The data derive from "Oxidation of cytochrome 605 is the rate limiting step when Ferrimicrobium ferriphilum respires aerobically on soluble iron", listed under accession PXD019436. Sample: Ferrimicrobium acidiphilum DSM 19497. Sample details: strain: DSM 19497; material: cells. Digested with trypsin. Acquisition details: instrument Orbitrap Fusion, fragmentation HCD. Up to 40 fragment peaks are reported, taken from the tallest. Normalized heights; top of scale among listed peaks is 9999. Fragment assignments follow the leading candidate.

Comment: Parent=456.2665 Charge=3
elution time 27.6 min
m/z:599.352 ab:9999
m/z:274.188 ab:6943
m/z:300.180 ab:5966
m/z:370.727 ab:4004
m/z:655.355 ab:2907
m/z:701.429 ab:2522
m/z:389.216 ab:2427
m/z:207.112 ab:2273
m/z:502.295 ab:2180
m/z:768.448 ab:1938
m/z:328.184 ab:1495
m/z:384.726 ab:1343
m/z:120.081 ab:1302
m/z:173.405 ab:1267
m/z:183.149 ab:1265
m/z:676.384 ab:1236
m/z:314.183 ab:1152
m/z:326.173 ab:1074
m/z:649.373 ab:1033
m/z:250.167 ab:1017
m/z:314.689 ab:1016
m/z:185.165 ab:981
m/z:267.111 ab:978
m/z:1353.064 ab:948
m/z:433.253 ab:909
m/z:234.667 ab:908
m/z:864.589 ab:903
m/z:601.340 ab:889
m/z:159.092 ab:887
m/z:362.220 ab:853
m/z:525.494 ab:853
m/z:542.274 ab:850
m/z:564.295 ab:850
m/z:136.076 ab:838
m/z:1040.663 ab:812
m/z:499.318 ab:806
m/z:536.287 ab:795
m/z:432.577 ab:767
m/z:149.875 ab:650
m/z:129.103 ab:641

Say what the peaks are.
274.188: y2 | 389.216: y3 | 502.295: y4 | 599.352: y5 | 300.180: y5²⁺ | 542.274: b4 | 655.355: b5 | 328.184: b5²⁺ | 768.448: b6 | 384.726: b6²⁺ | 433.253: b7²⁺ | 267.111: HE internal | 326.173: PID internal | 120.081: Imm-F

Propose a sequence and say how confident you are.
FKHELLPIDVR
Probability correct: 0.99

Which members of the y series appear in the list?
y2, y3, y4 and y5.

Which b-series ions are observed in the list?
b4, b5, b6 and b7.

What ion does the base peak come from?
The peak at m/z 599.352 belongs to y5, i.e. the last 5 residues (PIDVR), charge 1+.

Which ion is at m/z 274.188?
The signal at m/z 274.188 corresponds to y2, namely the last 2 residues (VR), charge 1+.